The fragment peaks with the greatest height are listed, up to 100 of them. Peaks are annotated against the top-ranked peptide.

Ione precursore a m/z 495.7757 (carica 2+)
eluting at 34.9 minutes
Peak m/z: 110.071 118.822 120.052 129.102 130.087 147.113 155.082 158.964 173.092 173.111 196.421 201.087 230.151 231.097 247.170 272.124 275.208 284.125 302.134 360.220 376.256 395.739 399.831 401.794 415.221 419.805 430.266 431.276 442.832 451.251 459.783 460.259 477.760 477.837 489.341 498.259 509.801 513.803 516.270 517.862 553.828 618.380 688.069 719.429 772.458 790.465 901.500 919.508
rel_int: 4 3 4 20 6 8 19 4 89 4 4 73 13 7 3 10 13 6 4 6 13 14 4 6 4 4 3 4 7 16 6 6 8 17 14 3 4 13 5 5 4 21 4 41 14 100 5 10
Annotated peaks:
147.113 y1 +K
275.208 y2 +K
376.256 y3 +T
489.341 y4 +L
618.380 y5 +E
719.429 y6 +T
360.220 y6++
790.465 y7 +A
395.739 y7++
919.508 y8 +E
460.259 y8++
201.087 b2 +AE
272.124 b3 +A
129.102 y1-H2O
130.087 y1-NH3
772.458 y7-H2O
901.500 y8-H2O
451.251 y8-H2O++
173.092 a2
230.151 int(TK)
231.097 int(TE)
284.125 int(EAT-H2O)
302.134 int(EAT)
415.221 int(ATEL)
Call: AEATELTKK
Confidence in the match: 0.99
PTMs: none
Theoretical neutral mass: 989.5393 Da
Mass error: -2.5 ppm
Intensity explained: 78%
Protein: DNA-binding protein HU (hup, A0A0H2ZMW4)
Taxon: Streptococcus pneumoniae
Measured neutral mass: 989.537 Da
Cleavage: one end was not made by the enzyme

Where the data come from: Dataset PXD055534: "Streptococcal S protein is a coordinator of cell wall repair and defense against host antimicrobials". Species sampled: Streptococcus pneumoniae D39. The study examines how the conserved streptococcal S protein (Ess) coordinates cell wall repair and modification in Streptococcus pneumoniae. Proteins interacting with the S protein were identified by GFP-Trap pull-down of a GFP-Ess fusion strain compared with a strain expressing GFP alone as a negative control, followed by LC-MS/MS. Conditions of this sample: strain: D39; material: cell lysate; medium: C+Y medium; time: exponential phase (OD600 0.2); extract: GFP-Trap pull-down. Enzyme: trypsin. Instrument: Orbitrap Exploris 480.